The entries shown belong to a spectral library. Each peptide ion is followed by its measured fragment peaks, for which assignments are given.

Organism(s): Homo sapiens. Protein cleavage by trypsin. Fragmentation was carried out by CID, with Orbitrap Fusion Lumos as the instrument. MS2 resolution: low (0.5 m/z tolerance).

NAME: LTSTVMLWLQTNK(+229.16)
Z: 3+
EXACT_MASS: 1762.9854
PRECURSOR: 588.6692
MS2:
* 215.17/27 "b2"
* 351.34/49
* 360.28/51 "y4^2"
* 376.32/205 "y1"
* 398.80/27
* 407.87/121
* 416.79/219 "y5^2"
* 434.70/37
* 447.27/30
* 448.53/29
* 473.40/31
* 476.30/53
* 484.33/48 "b5-H2O"
* 485.31/61
* 490.37/101 "y2"
* 491.34/59
* 500.93/174 "y6-H2O^2"
* 502.35/77 "b5"
* 505.55/46
* 509.86/999 "y6^2"
* 522.24/31
* 523.37/39 "b9^2"
* 535.48/50
* 536.35/215
* 549.76/361
* 557.24/59
* 558.14/53
* 558.81/38
* 564.98/51
* 566.45/334 "y7^2"
* 570.76/264
* 573.65/74
* 576.83/285
* 579.89/40
* 580.75/51
* 597.40/28
* 604.42/35
* 605.46/32
* 614.60/38
* 615.35/226 "b6-H2O"
* 622.85/119 "y8-H2O^2"
* 623.71/36
* 631.98/181 "y8^2"
* 633.33/96 "b6"
* 637.20/51
* 637.87/54 "b11^2"
* 649.47/93
* 659.46/62
* 672.45/40
* 694.73/54
* 695.43/37
* 710.44/64
* 719.49/44 "y4"
* 728.40/147 "b7-H2O"
* 746.47/311 "b7"
* 747.52/36 "b7 iso1"
* 755.52/29
* 766.52/192 "y11-H2O^2"
* 775.46/42 "y11^2"
* 796.54/29
* 896.45/26
* 914.50/63 "b8-H2O"
* 932.48/101 "b8"
* 1045.59/30 "b9"
ID confidence: 0.99

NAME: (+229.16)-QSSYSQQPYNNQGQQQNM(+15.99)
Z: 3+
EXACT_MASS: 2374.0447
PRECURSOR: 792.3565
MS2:
* 280.16/114 "y2"
* 375.20/126
* 391.44/140
* 408.09/104 "y3"
* 503.02/75
* 511.28/108
* 519.67/264
* 520.30/146
* 532.33/72 "b3"
* 536.26/174 "y4"
* 554.06/104
* 568.68/109
* 617.32/113
* 650.07/198 "b9^2"
* 652.51/160
* 660.71/264
* 661.49/177
* 667.35/85 "a4"
* 669.65/268
* 695.33/320 "b4"
* 696.41/110 "b4 iso1"
* 704.30/95 "y6-NH3"
* 707.11/88 "b10^2"
* 708.93/109
* 721.32/296 "y6"
* 722.36/105 "y6 iso1"
* 725.29/80
* 732.21/98
* 733.46/92
* 737.89/72
* 764.24/260
* 769.67/102
* 775.40/275
* 781.30/383
* 782.46/93
* 802.43/116
* 819.98/87
* 828.35/484 "b12^2"
* 849.43/94 "y7"
* 850.42/78
* 856.82/98
* 910.47/243 "b6"
* 911.51/197
* 912.50/94
* 920.59/72 "b14^2"
* 930.45/95
* 963.48/195 "y8"
* 964.40/104 "y8 iso1"
* 976.10/84
* 984.94/342 "b15^2"
* 1038.56/999 "b7"
* 1039.60/974
* 1040.52/198
* 1048.97/326 "b16^2"
* 1077.48/118 "y9"
* 1078.41/101 "y9 iso1"
* 1097.64/89
* 1105.99/226
* 1106.63/101
* 1107.55/87
* 1320.70/95
* 1321.68/116
* 1337.54/115 "y11"
* 1338.56/171
ID confidence: 0.99

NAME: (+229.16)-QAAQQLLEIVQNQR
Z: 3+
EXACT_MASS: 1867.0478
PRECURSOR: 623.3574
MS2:
* 243.11/40
* 287.07/55
* 303.19/84 "y2"
* 314.84/40
* 375.25/28
* 376.25/31
* 378.98/160
* 386.19/100
* 400.26/43 "y3-NH3"
* 417.28/392 "y3"
* 418.27/111 "y3 iso1"
* 421.43/33
* 435.51/599 "b6^2 or y7-NH3^2"
* 436.41/28
* 443.99/31 "y7^2"
* 457.08/61
* 490.30/96
* 492.05/589 "b7^2"
* 492.93/48
* 500.44/81 "y8^2 or b3"
* 528.32/104 "y4-NH3"
* 545.32/360 "y4"
* 546.30/140 "y4 iso1"
* 555.56/32
* 556.70/999 "y9^2 or b8^2"
* 571.18/31
* 593.44/32
* 599.44/26
* 602.59/32
* 603.72/34
* 606.30/29
* 607.35/38
* 609.47/26
* 612.02/95 "y10-H2O^2"
* 613.32/625 "b9^2"
* 614.63/34
* 615.24/140
* 644.35/276 "y5"
* 645.38/180
* 648.68/28
* 662.81/861 "b10^2"
* 668.35/31
* 676.40/75
* 726.76/31
* 740.49/32 "y6-NH3"
* 741.44/28
* 755.34/31
* 756.44/120 "b5"
* 757.41/292 "y6"
* 758.43/115 "y6 iso1"
* 784.01/138
* 790.45/98
* 847.98/118
* 861.46/128
* 869.52/153 "b6"
* 870.53/130
* 886.51/135 "y7"
* 887.47/112
* 982.69/50 "b7"
* 983.65/70
* 999.65/40 "y8"
* 1000.61/50
* 1111.69/58 "b8"
* 1112.68/85 "y9"
ID confidence: 0.99